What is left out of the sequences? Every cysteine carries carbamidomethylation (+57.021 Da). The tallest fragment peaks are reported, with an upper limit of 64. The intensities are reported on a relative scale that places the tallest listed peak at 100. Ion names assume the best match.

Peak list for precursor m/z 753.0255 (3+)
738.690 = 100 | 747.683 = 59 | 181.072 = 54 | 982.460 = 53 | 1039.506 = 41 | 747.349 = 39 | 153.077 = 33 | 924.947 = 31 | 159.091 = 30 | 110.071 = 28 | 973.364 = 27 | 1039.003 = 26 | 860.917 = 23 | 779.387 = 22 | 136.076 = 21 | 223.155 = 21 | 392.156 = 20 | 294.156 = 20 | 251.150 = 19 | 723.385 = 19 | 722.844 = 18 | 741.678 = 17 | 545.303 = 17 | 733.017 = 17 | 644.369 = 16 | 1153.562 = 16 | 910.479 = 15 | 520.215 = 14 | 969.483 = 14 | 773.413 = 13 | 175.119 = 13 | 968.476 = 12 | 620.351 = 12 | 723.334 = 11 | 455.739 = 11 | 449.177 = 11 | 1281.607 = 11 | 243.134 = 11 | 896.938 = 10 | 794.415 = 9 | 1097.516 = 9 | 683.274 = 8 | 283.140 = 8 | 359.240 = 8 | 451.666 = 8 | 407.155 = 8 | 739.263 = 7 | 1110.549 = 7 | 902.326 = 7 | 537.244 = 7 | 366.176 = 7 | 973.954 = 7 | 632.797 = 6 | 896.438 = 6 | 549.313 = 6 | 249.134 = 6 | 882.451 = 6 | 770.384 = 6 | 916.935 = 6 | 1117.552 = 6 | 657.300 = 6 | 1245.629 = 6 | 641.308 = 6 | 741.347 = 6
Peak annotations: 175.119 = y_1 +R; 359.240 = y_3 +AI; 545.303 = y_5 +GE; 644.369 = y_6 +V; 773.413 = y_7 +E; 910.479 = y_8 +H; 455.739 = y_8++; 1039.506 = y_9 +E; 1153.562 = y_10 +N; 1281.607 = y_11 +Q; 641.308 = y_11++; 722.844 = y_12++ +Y; 779.387 = y_13++ +I; 860.917 = y_14++ +Y; 896.438 = y_15++ +A; 924.947 = y_16++ +G; 982.460 = y_17++ +D; 1039.003 = y_18++ +I; 181.072 = b_1 +(carb)-H; 294.156 = b_2 +I; 537.244 = b_5 +DGA; 632.797 = y_11-NH3++; 770.384 = y_13-H2O++; 973.954 = y_17-NH3++; 153.077 = a_1; 747.349 = parent-NH3+++; 366.176 = HEV internal; 407.155 = DGAY internal; 110.071 = imm(H); 136.076 = imm(Y); 747.683 = parent-NH3+++ isotope; 896.938 = y_15++ isotope
Best hit: (carb)-HIDGAYIYQNEHEVGEAIR (99%)
Elemental formula: C98H145N29O33
Calculated mass: 2256.0560 Da
Intensity explained: 58%
Bonds covered: 16 of 18
Protein: Aldo-keto reductase family 1 member D1 (AKR1D1, P51857)
Protein positions: 51-69

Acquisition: Species sampled: Homo sapiens. Experimental condition: clinical group: histologically normal; time: adult; material: liver; extract: basic reversed-phase peptide fractionation; method: basic reversed-phase fractionation, LTQ Orbitrap Velos; fraction: 21. Enzyme used for proteolysis: trypsin. The data were collected using HCD fragmentation.